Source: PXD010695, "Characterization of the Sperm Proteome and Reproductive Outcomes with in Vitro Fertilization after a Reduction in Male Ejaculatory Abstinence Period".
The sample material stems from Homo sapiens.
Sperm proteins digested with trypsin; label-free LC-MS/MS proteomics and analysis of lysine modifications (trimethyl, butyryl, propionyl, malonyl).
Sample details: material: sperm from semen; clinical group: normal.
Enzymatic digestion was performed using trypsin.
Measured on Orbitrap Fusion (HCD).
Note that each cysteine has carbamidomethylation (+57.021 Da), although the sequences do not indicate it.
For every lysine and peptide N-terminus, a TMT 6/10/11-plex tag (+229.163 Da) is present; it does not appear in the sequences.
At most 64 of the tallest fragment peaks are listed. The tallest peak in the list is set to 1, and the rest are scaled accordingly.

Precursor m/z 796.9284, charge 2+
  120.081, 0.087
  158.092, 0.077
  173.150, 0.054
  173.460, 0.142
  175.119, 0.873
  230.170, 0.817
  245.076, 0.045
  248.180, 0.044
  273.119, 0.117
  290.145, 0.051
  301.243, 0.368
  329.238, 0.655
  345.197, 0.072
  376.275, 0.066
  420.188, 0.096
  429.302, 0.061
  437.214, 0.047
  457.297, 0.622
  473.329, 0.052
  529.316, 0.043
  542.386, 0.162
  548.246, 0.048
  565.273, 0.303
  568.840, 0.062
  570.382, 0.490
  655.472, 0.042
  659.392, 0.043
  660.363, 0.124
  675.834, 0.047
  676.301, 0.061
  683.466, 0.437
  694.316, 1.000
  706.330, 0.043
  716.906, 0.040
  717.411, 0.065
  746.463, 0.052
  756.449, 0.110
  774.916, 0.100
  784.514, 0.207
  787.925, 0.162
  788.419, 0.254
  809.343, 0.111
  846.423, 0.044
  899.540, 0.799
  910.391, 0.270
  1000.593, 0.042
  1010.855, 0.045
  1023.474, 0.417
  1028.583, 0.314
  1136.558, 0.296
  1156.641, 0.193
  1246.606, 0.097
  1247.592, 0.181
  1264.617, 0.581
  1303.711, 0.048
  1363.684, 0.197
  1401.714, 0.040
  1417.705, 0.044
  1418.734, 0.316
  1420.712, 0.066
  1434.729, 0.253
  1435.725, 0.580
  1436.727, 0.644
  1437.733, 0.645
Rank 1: VQILTDEQFDR, firm
Chemical formula: C67[13C]4H114N17[15N]O23
Monoisotopic mass: 1591.8409 Da
Precursor error: +0.9 ppm
Share of listed intensity explained: 75%
Protein: EF-hand calcium-binding domain-containing protein 6 (EFCAB6, Q5THR3)
Protein positions: 1209-1219
Species: Homo sapiens
Neutral mass: 1591.842 Da
Order not shown by the fragments: none
Ion assignments:
ion	m/z
y1	175.12
y2	290.15
y3	437.21
y4	565.27
y5	694.32
y6	809.34
y7	910.39
y8	1023.47
y9	1136.56
y10	1264.62
b1	329.24
b2	457.30
b3	570.38
b4	683.47
b5	784.51
b6	899.54
b7	1028.58
b8	1156.64
b9	1303.71
b10	1418.73
y1-17	158.09
y2-17	273.12
y3-17	420.19
y4-17	548.25
y5-18	676.30
y10-18	1246.61
y10-17	1247.59
b10-17	1401.71
a1	301.24
a2	429.30
a3	542.39
a4	655.47
a7	1000.59
parent-18^2+	787.93
parent-17^2+	788.42
internal-DE	245.08
imm F	120.08
tag ion	230.17
Apparently also in the isolation window: DLAMADLEQK, charge 2, m/z 796.44; its peaks: y1 376.28, b3 529.32, b4 660.36, y4 746.46, b6 846.42